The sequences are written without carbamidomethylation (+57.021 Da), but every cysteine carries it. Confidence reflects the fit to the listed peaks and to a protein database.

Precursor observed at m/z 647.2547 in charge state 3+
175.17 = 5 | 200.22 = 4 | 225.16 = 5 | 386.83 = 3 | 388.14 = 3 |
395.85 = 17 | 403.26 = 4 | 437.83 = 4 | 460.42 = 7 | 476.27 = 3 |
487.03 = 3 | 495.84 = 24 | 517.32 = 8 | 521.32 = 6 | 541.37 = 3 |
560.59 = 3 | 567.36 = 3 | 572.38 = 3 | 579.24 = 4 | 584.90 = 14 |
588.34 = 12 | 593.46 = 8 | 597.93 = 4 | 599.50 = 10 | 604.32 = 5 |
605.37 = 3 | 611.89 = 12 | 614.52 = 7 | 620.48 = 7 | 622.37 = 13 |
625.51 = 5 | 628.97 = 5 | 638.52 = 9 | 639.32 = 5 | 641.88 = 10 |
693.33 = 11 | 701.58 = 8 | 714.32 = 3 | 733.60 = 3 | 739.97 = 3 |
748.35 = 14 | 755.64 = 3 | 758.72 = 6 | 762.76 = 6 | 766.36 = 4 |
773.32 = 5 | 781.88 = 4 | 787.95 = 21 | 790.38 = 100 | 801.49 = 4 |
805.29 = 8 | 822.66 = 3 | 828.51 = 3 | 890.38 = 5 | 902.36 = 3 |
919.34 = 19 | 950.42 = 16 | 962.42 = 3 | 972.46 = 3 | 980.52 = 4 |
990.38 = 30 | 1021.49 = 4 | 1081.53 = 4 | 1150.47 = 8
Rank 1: SHYEACGNACPATCADR
Assignment confidence: near certain, 99%
Other contenders: none in contention
Mods: only the fixed ones | Share of listed intensity explained: 59% | Cleavages seen: 13 of 16 | Measured neutral mass: 1938.742 Da
Ion assignments:
175.17 = 5 y(1) | 200.22 = 4 ? | 225.16 = 5 b(2) | 386.83 = 3 ? | 388.14 = 3 b(3) |
395.85 = 17 y(7)++ | 403.26 = 4 b(7)++ | 437.83 = 4 ? | 460.42 = 7 ? | 476.27 = 3 ? |
487.03 = 3 ? | 495.84 = 24 b(9)++ | 517.32 = 8 b(4) | 521.32 = 6 y(4) | 541.37 = 3 ? |
560.59 = 3 ? | 567.36 = 3 ? | 572.38 = 3 ? | 579.24 = 4 ? | 584.90 = 14 ? |
588.34 = 12 b(5) | 593.46 = 8 ? | 597.93 = 4 ? | 599.50 = 10 ? | 604.32 = 5 y(5)-H2O |
605.37 = 3 ? | 611.89 = 12 ? | 614.52 = 7 ? | 620.48 = 7 ? | 622.37 = 13 y(5) |
625.51 = 5 ? | 628.97 = 5 ? | 638.52 = 9 ? | 639.32 = 5 ? | 641.88 = 10 ? |
693.33 = 11 y(6) | 701.58 = 8 b(13)-H2O++ | 714.32 = 3 ? | 733.60 = 3 ? | 739.97 = 3 ? |
748.35 = 14 b(6) | 755.64 = 3 ? | 758.72 = 6 ? | 762.76 = 6 ? | 766.36 = 4 ? |
773.32 = 5 ? | 781.88 = 4 ? | 787.95 = 21 ? | 790.38 = 100 y(7) | 801.49 = 4 ? |
805.29 = 8 b(7) | 822.66 = 3 ? | 828.51 = 3 ? | 890.38 = 5 ? | 902.36 = 3 b(8)-NH3 |
919.34 = 19 b(8) | 950.42 = 16 y(8) | 962.42 = 3 ? | 972.46 = 3 b(9)-H2O | 980.52 = 4 ? |
990.38 = 30 b(9) | 1021.49 = 4 y(9) | 1081.53 = 4 ? | 1150.47 = 8 b(10)

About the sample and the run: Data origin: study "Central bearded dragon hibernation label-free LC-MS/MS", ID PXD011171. The sample analysed here came from Pogona vitticeps. Proteolytic enzyme: trypsin. Spectra from Orbitrap Fusion Lumos. Low-resolution MS/MS; allow 0.5 m/z on fragment masses.